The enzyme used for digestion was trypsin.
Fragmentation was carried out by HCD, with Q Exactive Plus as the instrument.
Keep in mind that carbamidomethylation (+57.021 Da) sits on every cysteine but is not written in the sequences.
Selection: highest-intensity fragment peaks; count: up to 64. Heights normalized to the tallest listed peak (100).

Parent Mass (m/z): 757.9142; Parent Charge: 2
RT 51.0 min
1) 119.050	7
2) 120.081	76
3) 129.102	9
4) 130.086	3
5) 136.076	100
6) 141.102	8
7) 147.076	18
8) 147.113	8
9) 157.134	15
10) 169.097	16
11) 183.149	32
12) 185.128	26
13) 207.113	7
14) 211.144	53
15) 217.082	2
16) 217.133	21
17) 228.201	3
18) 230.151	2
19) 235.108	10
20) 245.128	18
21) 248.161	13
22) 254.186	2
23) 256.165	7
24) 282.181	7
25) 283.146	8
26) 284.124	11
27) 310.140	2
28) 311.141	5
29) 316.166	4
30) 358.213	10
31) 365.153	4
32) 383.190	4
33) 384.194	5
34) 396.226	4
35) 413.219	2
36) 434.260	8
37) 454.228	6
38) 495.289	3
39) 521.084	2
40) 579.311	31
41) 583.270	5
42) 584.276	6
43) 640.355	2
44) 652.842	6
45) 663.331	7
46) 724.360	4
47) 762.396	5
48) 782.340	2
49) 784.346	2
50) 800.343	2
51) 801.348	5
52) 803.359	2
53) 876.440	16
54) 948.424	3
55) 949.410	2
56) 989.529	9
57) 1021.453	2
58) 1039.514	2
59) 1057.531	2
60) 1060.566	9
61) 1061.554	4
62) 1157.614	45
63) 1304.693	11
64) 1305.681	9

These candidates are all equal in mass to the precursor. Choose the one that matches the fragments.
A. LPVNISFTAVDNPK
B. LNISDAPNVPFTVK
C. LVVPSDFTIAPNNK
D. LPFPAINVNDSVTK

Pick D, LPFPAINVNDSVTK. b and y ions matched in the spectrum: 6 for A, 1 for B, 1 for C and 14 for D.

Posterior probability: 99%
Marked peaks:
mz,ion
120.081,imm(F)
129.102,y1-H2O
130.086,y1-NH3
141.102,internal PA-CO
147.113,y1
157.134,internal AI-CO
169.097,internal PA
183.149,a2
185.128,internal AI
211.144,b2
217.133,internal PF-CO
230.151,y2-H2O
245.128,internal PF
248.161,y2
282.181,internal PAI
316.166,internal FPA
358.213,b3
396.226,internal PAIN
413.219,internal PFPA
434.260,y4
495.289,internal PAINV
579.311,y11 2+
652.842,y12 2+
663.331,y6
762.396,y7
876.440,y8
989.529,y9
1060.566,y10
1157.614,y11
1304.693,y12